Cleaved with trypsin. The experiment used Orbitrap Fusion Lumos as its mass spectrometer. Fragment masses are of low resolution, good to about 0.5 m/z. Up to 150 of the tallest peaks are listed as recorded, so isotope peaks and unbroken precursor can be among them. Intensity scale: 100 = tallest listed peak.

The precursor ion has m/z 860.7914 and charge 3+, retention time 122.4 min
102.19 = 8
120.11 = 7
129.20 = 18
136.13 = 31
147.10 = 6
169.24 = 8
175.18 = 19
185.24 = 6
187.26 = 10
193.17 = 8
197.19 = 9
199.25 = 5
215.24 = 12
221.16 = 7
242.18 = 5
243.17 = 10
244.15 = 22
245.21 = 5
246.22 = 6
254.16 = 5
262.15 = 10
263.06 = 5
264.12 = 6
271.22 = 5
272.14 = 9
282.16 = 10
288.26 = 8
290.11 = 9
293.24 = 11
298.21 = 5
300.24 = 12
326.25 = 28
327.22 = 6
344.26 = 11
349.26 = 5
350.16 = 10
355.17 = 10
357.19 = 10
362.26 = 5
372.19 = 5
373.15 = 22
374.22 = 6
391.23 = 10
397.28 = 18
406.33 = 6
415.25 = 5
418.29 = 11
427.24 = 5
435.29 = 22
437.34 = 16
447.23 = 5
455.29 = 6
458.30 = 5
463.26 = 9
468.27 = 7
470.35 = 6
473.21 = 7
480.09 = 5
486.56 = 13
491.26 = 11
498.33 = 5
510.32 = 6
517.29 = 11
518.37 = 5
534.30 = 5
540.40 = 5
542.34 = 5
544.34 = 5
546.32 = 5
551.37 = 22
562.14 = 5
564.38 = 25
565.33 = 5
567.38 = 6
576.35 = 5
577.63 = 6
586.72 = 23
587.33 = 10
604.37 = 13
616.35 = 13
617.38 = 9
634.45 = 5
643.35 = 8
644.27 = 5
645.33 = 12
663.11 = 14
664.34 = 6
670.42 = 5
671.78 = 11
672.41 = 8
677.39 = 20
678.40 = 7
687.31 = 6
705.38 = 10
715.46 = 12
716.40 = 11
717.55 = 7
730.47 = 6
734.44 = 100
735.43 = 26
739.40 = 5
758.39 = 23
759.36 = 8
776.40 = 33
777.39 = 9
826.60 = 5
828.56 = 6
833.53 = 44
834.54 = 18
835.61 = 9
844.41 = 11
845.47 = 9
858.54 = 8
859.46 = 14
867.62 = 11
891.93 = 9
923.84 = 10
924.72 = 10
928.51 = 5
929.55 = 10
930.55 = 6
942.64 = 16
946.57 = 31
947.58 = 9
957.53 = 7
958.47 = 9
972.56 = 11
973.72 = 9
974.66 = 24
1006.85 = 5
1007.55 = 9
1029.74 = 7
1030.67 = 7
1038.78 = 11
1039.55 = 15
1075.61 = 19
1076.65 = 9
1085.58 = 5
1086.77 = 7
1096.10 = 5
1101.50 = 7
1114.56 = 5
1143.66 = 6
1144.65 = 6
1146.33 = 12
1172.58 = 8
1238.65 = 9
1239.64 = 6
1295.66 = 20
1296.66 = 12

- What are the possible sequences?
  LTEM(ox)ITAPVEALGYELVGIEFIR
How sure: 0.99

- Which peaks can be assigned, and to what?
  120.11 [immonium F] | 136.13 [immonium Y] | 175.18 [y1] | 187.26 [a2] | 197.19 [b2-18] | 215.24 [b2] | 271.22 [y2-17] | 288.26 [y2] | 344.26 [b3] | 418.29 [y3-17] | 435.29 [y3] | 463.26 [a4] | 473.21 [b4-18] | 491.26 [b4] | 546.32 [y4-18] | 564.38 [y4] | 565.33 [y4 isotope] | 604.37 [b5] | 643.35 [b12^2+] | 671.78 [b13^2+] | 677.39 [y5] | 678.40 [y5 isotope] | 687.31 [b6-18] | 705.38 [b6] | 734.44 [y6] | 735.43 [y6 isotope] | 758.39 [b7-18] | 759.36 [b7-18 isotope] | 776.40 [b7] | 777.39 [b7 isotope] | 833.53 [y7] | 834.54 [y7 isotope] | 929.55 [y8-17 or y17-18^2+] | 946.57 [y8] | 947.58 [y8 isotope] | 972.56 [b9] | 973.72 [b9 isotope] | 1075.61 [y9] | 1076.65 [y9 isotope] | 1101.50 [b10] | 1172.58 [b11] | 1238.65 [y10] | 1239.64 [y10 isotope] | 1295.66 [y11] | 1296.66 [y11 isotope]

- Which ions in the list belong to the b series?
  b2, b3, b4, b5, b6, b7, b9, b10, b11, b12 and b13.

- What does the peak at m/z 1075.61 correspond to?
  The ion observed at m/z 1075.61 is y9. It represents the last 9 residues (ELVGIEFIR), charge 1+.

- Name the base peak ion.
  That's y6 at m/z 734.44, in other words the last 6 residues (GIEFIR), charge 1+.

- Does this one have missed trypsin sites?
  Count: 0.